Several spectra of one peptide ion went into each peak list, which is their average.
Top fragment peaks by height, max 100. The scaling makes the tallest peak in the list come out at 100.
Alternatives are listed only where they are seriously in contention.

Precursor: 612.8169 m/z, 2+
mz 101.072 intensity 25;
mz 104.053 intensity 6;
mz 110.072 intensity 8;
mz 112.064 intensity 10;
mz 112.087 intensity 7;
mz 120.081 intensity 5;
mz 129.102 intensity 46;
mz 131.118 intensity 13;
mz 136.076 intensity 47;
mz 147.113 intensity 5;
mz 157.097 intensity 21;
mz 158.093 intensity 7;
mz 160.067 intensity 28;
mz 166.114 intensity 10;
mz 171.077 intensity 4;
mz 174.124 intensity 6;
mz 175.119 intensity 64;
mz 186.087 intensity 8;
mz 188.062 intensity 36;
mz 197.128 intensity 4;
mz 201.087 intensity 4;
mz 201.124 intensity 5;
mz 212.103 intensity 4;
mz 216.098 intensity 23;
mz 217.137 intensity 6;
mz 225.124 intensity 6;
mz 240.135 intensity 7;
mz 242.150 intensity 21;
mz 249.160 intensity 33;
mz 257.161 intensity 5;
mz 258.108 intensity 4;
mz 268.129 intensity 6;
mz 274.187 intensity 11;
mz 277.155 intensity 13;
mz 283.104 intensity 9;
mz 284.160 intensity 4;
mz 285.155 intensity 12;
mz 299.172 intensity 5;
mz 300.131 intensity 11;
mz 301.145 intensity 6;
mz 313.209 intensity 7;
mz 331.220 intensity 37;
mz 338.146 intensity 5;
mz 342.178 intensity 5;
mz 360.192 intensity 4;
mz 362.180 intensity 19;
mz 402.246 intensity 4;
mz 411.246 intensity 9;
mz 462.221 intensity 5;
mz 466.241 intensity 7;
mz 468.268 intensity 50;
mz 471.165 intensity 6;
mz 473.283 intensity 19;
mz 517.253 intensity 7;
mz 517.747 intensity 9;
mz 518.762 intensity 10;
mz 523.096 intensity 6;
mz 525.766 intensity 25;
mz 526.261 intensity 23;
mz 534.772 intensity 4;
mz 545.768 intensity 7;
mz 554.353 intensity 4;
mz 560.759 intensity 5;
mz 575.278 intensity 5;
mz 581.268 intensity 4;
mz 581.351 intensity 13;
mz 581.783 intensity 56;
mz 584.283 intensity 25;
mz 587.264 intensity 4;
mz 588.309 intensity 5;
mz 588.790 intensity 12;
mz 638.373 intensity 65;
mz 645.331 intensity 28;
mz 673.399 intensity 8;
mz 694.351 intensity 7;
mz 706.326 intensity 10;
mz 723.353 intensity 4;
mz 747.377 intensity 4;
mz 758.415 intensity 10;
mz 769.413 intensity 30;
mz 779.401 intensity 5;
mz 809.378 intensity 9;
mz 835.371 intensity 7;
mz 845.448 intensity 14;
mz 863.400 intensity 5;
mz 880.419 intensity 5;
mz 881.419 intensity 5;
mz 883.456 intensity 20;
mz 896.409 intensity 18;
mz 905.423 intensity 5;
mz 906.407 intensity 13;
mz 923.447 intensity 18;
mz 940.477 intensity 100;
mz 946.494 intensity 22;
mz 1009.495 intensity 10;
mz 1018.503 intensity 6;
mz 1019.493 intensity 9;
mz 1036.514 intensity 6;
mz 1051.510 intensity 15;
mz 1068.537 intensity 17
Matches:
1. (carb)-LQGNMGIGHVR - confident, 99%
Theoretical neutral mass: 1223.6193 Da
Cleavages seen: 10 of 10
Taxon: Escherichia coli
Residues the ladder does not order: none
Peak labels:
y1 175.119
y2 274.187
y3 411.246
y4 468.268
y5 581.351
y6 638.373
y7 769.413
y8 883.456
y9 940.477
y10 1068.537
y10++ 534.772
b1 157.097
b2 285.155
b3 342.178
b5 587.264
b10++ 525.766
y1-NH3 158.093
y9-NH3 923.447
y10-NH3 1051.510
y10-NH3++ 526.261
b2-NH3 268.129
a1 129.102
a2 257.161
int(QG) 186.087
int(QGN) 300.131
Imm-Q 101.072
Imm-M 104.053
Imm-H 110.072
Imm-R-NH3 112.087

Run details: Species of origin: Escherichia coli. How were the ions fragmented? By HCD.